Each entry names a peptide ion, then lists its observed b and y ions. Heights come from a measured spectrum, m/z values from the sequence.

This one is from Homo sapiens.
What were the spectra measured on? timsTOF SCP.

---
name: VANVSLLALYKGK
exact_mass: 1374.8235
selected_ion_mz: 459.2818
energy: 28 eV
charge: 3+
ms2:
  285.156: 90  # b3
  396.753: 94  # y7++
  453.295: 58  # y8++
  471.256: 26  # b5
  584.340: 84  # b6
  608.377: 90  # y5
  679.414: 62  # y6
  792.498: 100  # y7
  905.582: 11  # y8
  992.614: 68  # y9

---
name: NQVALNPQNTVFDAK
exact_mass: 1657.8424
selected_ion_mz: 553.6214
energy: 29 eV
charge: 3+
ms2:
  413.214: 82  # b4
  510.261: 100  # y9++
  526.298: 75  # b5
  579.314: 100  # y5
  640.341: 18  # b6
  680.361: 97  # y6
  794.404: 56  # y7
  1019.516: 62  # y9

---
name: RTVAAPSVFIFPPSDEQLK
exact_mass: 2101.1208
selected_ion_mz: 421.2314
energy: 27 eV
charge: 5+
ms2:
  258.156: 44  # b2
  357.224: 58  # b3
  388.255: 49  # y3
  428.262: 65  # b4
  457.235: 57  # y8++
  499.299: 46  # b5
  517.298: 100  # y4
  632.325: 24  # y5
  683.383: 87  # b7
  782.452: 20  # b8
  816.410: 56  # y7
  913.463: 67  # y8

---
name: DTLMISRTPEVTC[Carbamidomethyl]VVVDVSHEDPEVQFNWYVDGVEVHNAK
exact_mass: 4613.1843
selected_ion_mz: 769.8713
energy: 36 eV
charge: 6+
ms2:
  217.082: 44  # b2
  330.166: 81  # b3
  332.193: 30  # y3
  349.185: 17  # y6++
  398.719: 24  # y7++
  409.215: 21  # b7++
  427.230: 17  # y8++
  459.739: 27  # b8++
  461.206: 100  # b4
  469.252: 51  # y4
  484.743: 22  # y9++
  508.266: 19  # b9++
  534.278: 25  # y10++
  568.320: 16  # y5
  572.787: 17  # b10++
  574.291: 12  # b5
  615.809: 21  # y11++
  622.321: 23  # b11++
  661.323: 6  # b6
  672.845: 13  # b12++
  697.363: 60  # y6
  752.860: 17  # b13++
  765.870: 36  # y13++
  796.431: 17  # y7
  802.395: 24  # b14++
  817.424: 16  # b7
  839.405: 33  # y14++
  853.453: 44  # y8
  901.463: 12  # b16++
  903.434: 22  # y15++
  918.471: 18  # b8
  952.968: 26  # y16++
  958.976: 18  # b17++
  968.480: 62  # y9
  1008.511: 3  # b18++
  1015.524: 11  # b9
  1017.489: 5  # y17++
  1066.016: 21  # y18++
  1067.548: 36  # y10
  1123.529: 12  # y19++
  1144.567: 19  # b10
  1188.051: 16  # y20++
  1230.611: 5  # y11
  1242.591: 17  # b22++
  1243.635: 21  # b11
  1256.580: 20  # y21++
  1300.096: 9  # y22++

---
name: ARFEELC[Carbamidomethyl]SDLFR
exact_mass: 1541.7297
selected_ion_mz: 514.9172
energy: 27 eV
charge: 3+
ms2:
  322.187: 48  # y2
  435.271: 56  # y3
  504.257: 49  # b4
  550.298: 100  # y4
  633.299: 90  # b5
  637.330: 98  # y5
  746.383: 43  # b6
  797.361: 44  # y6
  906.414: 22  # b7
  1039.488: 40  # y8

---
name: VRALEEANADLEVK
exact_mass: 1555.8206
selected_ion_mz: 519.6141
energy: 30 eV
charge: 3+
ms2:
  349.695: 94  # b6++
  375.224: 73  # y3
  440.298: 88  # b4
  488.308: 58  # y4
  569.341: 43  # b5
  603.335: 20  # y5
  656.331: 34  # b12++
  674.372: 80  # y6
  698.383: 100  # b6
  769.420: 63  # b7
  788.415: 51  # y7
  859.452: 42  # y8
  988.495: 44  # y9
  1069.527: 38  # b10

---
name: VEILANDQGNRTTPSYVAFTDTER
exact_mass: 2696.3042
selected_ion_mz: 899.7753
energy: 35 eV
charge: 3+
ms2:
  229.118: 77  # b2
  342.202: 70  # b3
  526.324: 51  # b5
  643.307: 77  # y11++
  693.830: 54  # y12++
  706.860: 92  # b13++
  768.352: 46  # y6
  839.389: 78  # y7
  883.452: 41  # b8
  938.458: 49  # y8
  965.487: 67  # b18++
  1086.501: 60  # y19++
  1122.020: 83  # y20++
  1178.562: 68  # y21++
  1188.553: 100  # y10
  1285.606: 55  # y11

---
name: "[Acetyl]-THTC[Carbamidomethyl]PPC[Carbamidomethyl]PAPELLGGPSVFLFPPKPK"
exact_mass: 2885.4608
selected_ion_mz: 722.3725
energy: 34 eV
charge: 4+
ms2:
  382.172: 63  # b3
  469.313: 22  # y4
  566.366: 100  # y5
  628.874: 32  # y11++
  685.895: 64  # y13++
  713.434: 61  # y6
  896.339: 14  # b7
  912.027: 59  # y17++
  973.587: 31  # y8
  996.072: 41  # y19++
  1313.762: 29  # y12
  1370.783: 13  # y13

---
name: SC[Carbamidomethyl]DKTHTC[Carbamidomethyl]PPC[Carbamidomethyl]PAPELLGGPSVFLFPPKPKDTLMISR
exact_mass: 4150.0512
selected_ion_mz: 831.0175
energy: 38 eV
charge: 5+
ms2:
  544.218: 37  # b9++
  672.760: 59  # b11++
  756.805: 74  # b13++
  895.505: 100  # y15++
  926.395: 59  # b16++
  945.039: 49  # y16++
  982.937: 84  # b17++
  1065.593: 58  # y19++
  1094.103: 21  # y20++

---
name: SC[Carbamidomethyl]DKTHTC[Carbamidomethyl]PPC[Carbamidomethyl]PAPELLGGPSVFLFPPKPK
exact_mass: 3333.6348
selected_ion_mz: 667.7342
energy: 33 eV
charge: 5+
ms2:
  248.070: 54  # b2
  469.313: 37  # y4
  491.192: 70  # b4
  495.692: 100  # b8++
  544.218: 77  # b9++
  566.366: 54  # y5
  592.745: 38  # b10++
  657.384: 75  # y12++
  672.760: 78  # b11++
  685.895: 20  # y13++
  713.434: 36  # y6
  729.298: 17  # b6
  756.805: 99  # b13++
  798.979: 63  # y15++
  805.331: 57  # b14++
  826.519: 63  # y7
  863.501: 64  # y16++
  912.027: 66  # y17++
  973.587: 57  # y8
  1181.535: 46  # b22++
  1370.783: 36  # y13

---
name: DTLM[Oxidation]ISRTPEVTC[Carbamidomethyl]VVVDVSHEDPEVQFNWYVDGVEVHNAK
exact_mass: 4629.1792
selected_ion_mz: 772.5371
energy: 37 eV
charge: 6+
ms2:
  217.082: 14  # b2
  284.664: 31  # y5++
  330.166: 15  # b3
  332.193: 35  # y3
  349.185: 16  # y6++
  398.719: 18  # y7++
  417.213: 19  # b7++
  427.230: 39  # y8++
  467.737: 24  # b8++
  469.252: 100  # y4
  477.201: 85  # b4
  484.743: 19  # y9++
  516.263: 6  # b9++
  534.278: 11  # y10++
  568.320: 44  # y5
  580.784: 29  # b10++
  590.285: 20  # b5
  630.319: 20  # b11++
  677.317: 12  # b6
  680.842: 22  # b12++
  697.363: 82  # y6
  708.849: 14  # y12++
  760.858: 10  # b13++
  765.870: 15  # y13++
  796.431: 7  # y7
  810.392: 5  # b14++
  833.419: 17  # b7
  839.405: 11  # y14++
  853.453: 21  # y8
  859.926: 14  # b15++
  903.434: 13  # y15++
  934.466: 20  # b8
  968.480: 56  # y9
  1031.519: 18  # b9
  1066.016: 24  # y18++
  1067.548: 9  # y10
  1160.562: 14  # b10
  1188.051: 13  # y20++
  1230.611: 4  # y11
  1250.588: 13  # b22++
  1256.580: 23  # y21++
  1259.630: 25  # b11
  1300.096: 11  # y22++
  1360.678: 2  # b12
  1363.636: 6  # b24++
  1416.691: 7  # y12
  1506.212: 9  # y26++
  1677.802: 11  # y14